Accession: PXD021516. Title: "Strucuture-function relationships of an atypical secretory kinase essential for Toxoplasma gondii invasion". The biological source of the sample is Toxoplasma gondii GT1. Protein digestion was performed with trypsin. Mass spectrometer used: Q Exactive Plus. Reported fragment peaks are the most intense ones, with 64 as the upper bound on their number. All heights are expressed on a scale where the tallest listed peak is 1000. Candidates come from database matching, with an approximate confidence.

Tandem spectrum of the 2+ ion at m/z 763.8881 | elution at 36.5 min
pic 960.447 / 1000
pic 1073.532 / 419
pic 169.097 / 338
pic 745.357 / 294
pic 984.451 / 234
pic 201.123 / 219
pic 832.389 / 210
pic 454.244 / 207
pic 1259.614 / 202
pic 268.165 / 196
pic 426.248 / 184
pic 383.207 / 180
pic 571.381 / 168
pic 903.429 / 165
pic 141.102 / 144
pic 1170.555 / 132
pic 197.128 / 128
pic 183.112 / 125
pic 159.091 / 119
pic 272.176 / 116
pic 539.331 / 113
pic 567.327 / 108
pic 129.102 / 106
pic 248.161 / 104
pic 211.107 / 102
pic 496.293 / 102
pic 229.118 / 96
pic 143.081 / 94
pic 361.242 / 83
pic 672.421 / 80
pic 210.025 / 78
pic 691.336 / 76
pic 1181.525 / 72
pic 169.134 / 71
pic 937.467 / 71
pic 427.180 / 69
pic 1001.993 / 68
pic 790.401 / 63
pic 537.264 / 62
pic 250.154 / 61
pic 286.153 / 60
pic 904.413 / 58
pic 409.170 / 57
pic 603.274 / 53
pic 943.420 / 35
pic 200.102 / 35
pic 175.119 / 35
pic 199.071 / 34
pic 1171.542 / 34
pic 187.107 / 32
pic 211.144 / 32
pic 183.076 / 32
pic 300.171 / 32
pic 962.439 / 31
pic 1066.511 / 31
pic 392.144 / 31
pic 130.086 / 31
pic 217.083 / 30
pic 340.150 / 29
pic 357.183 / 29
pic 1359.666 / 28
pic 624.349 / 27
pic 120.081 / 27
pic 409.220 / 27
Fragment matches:
175.12	y1
745.36	y7
832.39	y8
903.43	y9
960.45	y10
1073.53	y11
537.26	y11(2+)
1259.61	y12
169.10	b2
268.17	b3
454.24	b4
567.33	b5
624.35	b6
943.42	y10-17
250.15	b3-18
141.10	a2
426.25	a4
539.33	a5
169.13	internal PV-28
197.13	internal PV
272.18	internal WL-28
286.15	internal VW
300.17	internal WL
383.21	internal PVW
496.29	internal PVWL
159.09	imm(W)
Hits:
* APVWLGASPANSSNR: confident, 99%
Elemental formula: C66H103N21O21
Share of listed intensity explained: 63%
Bond coverage: 8 of 14
From protein: KHDC4/BBP-like KH-domain type I domain-containing protein (TGGT1_226320, S7W5P4)
Protein positions: 402-416
Taxon: Toxoplasma gondii
Order not fixed by the main ion series: A1-P2, P9-N14